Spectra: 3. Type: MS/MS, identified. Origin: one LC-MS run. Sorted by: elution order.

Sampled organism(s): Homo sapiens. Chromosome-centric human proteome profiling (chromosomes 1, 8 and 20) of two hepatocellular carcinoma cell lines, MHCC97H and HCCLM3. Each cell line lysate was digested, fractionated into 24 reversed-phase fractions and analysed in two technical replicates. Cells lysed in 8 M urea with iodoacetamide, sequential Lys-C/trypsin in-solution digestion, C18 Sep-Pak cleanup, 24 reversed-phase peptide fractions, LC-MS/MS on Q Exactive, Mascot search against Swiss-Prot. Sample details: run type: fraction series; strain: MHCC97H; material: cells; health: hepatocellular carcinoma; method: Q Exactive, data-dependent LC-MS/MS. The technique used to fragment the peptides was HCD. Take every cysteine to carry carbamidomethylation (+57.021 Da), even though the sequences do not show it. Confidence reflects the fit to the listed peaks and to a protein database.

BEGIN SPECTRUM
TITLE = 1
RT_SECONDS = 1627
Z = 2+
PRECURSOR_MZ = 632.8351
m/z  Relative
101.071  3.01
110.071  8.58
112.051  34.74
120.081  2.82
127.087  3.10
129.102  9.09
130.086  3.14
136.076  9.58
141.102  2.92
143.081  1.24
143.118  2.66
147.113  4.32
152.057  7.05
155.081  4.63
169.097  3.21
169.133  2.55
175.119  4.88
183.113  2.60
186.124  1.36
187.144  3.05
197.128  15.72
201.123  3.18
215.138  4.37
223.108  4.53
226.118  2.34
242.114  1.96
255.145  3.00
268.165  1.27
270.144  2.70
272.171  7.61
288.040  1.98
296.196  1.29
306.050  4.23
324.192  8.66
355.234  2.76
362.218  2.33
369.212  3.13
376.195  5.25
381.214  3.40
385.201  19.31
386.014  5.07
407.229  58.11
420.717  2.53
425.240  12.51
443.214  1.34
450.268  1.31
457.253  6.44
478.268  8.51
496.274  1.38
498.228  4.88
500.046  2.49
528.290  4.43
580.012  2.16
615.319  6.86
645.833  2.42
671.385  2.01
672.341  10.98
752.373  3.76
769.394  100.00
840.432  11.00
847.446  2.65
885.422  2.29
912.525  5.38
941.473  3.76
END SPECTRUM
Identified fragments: 175.12 is y1, 272.17 is y2, 457.25 is y4, 528.29 is y5, 615.32 is y6, 672.34 is y7, 769.39 is y8, 385.20 is y8 2+, 840.43 is y9, 420.72 is y9 2+, 941.47 is y10, 324.19 is b3, 425.24 is b4, 496.27 is b5, 255.15 is y2-NH3, 752.37 is y8-NH3, 376.20 is y8-H2O 2+, 407.23 is b4-H2O, 478.27 is b5-H2O, 183.11 is a2, 296.20 is a3, 127.09 is int PG-CO, 141.10 is int AP-CO, 155.08 is int PG, 169.10 is int AP, 187.14 is int LT-CO, 197.13 is int LT-H2O, 215.14 is int LT, 226.12 is int QP, 242.11 is int PGS, 270.14 is int TAP, 498.23 is int PGSAGQ, 101.07 is imm(Q)
Proposed sequence: [-17.0265]-QVLTAPGSAGQPR [confident, 99%]
Modified residues: cyclisation to pyroglutamate on the N-terminus | Calculated mass: 1263.6571 Da | Bonds covered: 9 of 12 | Observed mass: 1263.656 Da | Residues whose order the peaks leave open: Q1-L3, G10-Q11

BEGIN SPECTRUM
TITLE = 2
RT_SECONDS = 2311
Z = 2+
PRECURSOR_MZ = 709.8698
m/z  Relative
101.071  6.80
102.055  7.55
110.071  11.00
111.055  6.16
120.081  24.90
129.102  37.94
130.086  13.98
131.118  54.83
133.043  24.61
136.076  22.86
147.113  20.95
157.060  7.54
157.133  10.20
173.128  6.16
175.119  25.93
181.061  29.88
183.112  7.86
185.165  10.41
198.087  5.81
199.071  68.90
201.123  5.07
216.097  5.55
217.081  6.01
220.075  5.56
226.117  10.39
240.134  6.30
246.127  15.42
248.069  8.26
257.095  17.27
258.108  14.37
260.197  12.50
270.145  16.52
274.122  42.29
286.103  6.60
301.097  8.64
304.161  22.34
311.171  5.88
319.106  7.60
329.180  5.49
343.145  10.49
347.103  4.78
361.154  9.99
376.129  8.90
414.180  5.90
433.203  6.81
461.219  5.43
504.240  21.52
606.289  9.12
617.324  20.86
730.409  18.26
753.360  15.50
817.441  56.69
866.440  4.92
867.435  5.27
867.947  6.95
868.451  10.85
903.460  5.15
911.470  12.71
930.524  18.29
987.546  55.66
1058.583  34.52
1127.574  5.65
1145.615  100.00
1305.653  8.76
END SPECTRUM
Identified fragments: 175.12 is y1, 304.16 is y2, 433.20 is y3, 504.24 is y4, 617.32 is y5, 730.41 is y6, 817.44 is y7, 930.52 is y8, 987.55 is y9, 1058.58 is y10, 1145.62 is y11, 1305.65 is y12, 274.12 is b2, 361.15 is b3, 343.15 is b3-H2O, 414.18 is b4-H2O, 246.13 is a2, 173.13 is int LS-CO, 183.11 is int LS-H2O, 198.09 is int SAG-H2O, 201.12 is int LS, 216.10 is int SAG, 220.08 is int CS-CO, 248.07 is int CS, 301.10 is int CSA-H2O, 319.11 is int CSA, 329.18 is int SAGL, 376.13 is int CSAG, 102.06 is imm(E), 133.04 is imm(C(cam))
Proposed sequence: ICSAGLSLLAEER [confident, 99%]
Modified residues: only the fixed ones | Calculated mass: 1417.7235 Da | Bonds covered: 12 of 12 | Observed mass: 1417.725 Da | Residues whose order the peaks leave open: none

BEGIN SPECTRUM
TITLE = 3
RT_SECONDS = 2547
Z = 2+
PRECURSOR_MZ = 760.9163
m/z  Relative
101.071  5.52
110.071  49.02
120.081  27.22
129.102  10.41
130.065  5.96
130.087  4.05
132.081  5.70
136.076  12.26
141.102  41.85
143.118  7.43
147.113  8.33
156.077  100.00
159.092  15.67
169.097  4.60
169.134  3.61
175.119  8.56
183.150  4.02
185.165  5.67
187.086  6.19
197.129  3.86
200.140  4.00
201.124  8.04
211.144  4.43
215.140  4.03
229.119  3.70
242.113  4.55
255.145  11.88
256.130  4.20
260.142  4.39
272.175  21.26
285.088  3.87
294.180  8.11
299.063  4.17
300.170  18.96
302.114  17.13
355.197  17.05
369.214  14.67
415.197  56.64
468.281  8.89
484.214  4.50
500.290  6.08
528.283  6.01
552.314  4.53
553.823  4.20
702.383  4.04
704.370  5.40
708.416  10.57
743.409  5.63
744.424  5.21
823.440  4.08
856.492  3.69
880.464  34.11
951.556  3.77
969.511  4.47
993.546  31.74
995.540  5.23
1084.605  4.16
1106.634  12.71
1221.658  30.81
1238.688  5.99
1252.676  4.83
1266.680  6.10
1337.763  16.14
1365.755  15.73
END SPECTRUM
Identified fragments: 156.08 is y1, 255.15 is y2, 552.31 is y5, 708.42 is y6, 823.44 is y7, 880.46 is y8, 993.55 is y9, 1106.63 is y10, 553.82 is y10 2+, 1221.66 is y11, 704.37 is y12 2+, 300.17 is b2, 415.20 is b3, 528.28 is b4, 969.51 is b8, 1266.68 is b11, 1365.76 is b12, 272.18 is a2, 500.29 is a4, 1238.69 is a11, 1337.76 is a12, 201.12 is int SL, 229.12 is int DI, 302.11 is int WD, 110.07 is imm(H), 159.09 is imm(W)
Proposed sequence: IWDILGDRPSLVH [confident, 99%]
Modified residues: none | Calculated mass: 1519.8147 Da | Bonds covered: 10 of 12 | Observed mass: 1519.818 Da | Residues whose order the peaks leave open: P9-L11